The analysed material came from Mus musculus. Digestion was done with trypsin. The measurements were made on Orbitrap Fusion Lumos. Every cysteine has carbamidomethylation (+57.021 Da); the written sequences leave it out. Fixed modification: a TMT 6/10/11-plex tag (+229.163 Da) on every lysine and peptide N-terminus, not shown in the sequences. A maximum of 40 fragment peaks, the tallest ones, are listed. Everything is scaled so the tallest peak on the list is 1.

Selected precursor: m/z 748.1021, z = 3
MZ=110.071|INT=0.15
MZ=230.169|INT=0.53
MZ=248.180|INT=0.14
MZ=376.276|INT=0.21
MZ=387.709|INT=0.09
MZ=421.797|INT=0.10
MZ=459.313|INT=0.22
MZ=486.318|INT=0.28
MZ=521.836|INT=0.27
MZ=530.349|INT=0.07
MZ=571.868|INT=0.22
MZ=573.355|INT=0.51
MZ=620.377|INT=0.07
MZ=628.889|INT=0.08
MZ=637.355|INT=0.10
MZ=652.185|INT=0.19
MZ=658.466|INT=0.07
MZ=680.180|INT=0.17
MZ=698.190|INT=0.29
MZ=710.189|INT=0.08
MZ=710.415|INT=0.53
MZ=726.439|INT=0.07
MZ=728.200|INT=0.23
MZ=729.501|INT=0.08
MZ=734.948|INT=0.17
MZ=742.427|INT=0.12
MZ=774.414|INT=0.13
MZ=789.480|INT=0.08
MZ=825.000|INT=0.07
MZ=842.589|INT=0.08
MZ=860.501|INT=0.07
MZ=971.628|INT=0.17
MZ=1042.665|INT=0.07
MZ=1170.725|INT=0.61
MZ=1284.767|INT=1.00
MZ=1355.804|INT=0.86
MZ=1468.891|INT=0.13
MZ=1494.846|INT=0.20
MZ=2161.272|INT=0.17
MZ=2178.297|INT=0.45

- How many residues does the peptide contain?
  Peptide length = 14 residues.

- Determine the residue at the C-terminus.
  Lysine, K.

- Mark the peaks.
  376.276 y1
637.355 y3
774.414 y4
387.709 y4^2
658.466 b2
729.501 b3
842.589 b4
421.797 b4^2
971.628 b5
486.318 b5^2
1042.665 b6
521.836 b6^2
1170.725 b7
1284.767 b8
1355.804 b9
1468.891 b10
734.948 b10^2
860.501 b12^2
459.313 y2-CH4SO
573.355 y3-CH4SO
710.415 y4-CH4SO
726.439 b10-NH3^2
742.427 p-NH3^3
110.071 Imm-H
230.169 intact tag

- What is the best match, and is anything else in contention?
  KAALEAQNALHNM[Oxidation]K [firm]

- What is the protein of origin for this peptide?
  CUGBP Elav-like family member 1 (Celf1, P28659), residues 70 to 83.